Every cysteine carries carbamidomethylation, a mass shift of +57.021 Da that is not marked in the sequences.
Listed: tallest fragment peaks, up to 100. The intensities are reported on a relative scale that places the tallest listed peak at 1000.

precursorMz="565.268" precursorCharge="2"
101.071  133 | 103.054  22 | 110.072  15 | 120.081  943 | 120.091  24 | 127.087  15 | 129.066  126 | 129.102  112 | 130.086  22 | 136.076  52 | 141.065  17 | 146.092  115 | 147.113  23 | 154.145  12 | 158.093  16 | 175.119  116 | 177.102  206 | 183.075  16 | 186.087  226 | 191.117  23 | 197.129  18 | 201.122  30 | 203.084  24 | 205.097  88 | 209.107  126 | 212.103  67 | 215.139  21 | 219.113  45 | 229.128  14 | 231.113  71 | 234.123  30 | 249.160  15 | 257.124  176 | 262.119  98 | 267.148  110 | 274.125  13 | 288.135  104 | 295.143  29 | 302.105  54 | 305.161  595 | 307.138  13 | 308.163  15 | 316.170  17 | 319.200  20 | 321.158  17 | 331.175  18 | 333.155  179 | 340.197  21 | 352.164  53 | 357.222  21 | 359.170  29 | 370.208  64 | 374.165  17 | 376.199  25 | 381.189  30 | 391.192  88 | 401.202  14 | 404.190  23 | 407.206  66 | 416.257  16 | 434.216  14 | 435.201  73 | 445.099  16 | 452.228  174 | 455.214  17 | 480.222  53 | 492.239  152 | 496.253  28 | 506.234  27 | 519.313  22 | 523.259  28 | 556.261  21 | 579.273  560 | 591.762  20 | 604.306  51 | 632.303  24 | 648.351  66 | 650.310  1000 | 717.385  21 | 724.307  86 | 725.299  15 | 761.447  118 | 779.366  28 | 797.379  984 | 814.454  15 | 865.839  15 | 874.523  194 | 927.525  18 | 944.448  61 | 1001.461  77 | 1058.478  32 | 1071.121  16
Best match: AGGFFASTSER (firm, 99%)
Mods: none
Chemical formula: C49H72N14O17
Explained intensity: 72%
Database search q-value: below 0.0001
Protein match: 3-hydroxy-3-methylglutaryl coenzyme A reductase (BSQ49_02330, A0A3Q8CY33)
Position in protein: 96-106
Organism: Liquorilactobacillus hordei
Order taken from the database: S9-E10
Interpreted peaks: y1 = 175.119, y3 = 391.192, y4 = 492.239, y5 = 579.273, y6 = 650.310, y7 = 797.379, y8 = 944.448, y9 = 1001.461, y10 = 1058.478, b2 = 129.066, b3 = 186.087, b4 = 333.155, b5 = 480.222, y3-NH3 = 374.165, y6-H2O = 632.303, y7-H2O = 779.366, a2 = 101.071, a3 = 158.093, a4 = 305.161, a5 = 452.228, prec-H2O^2 = 556.261, GF-CO internal = 177.102, FA-CO internal = 191.117, GF internal = 205.097, FA internal = 219.113, GGF internal = 262.119, FF-CO internal = 267.148, FF internal = 295.143, GFF internal = 352.164, immonium F = 120.081

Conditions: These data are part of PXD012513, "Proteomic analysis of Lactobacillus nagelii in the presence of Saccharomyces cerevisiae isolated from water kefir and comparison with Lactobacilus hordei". Recorded for this sample: organism: Liquorilactobacillus hordei; strain: TMW 1.1822; material: whole culture cells; treatment: none (single culture); time: 10 hour; medium: water kefir medium. For digestion, trypsin was used. Instrument and fragmentation method: Q Exactive HF, HCD.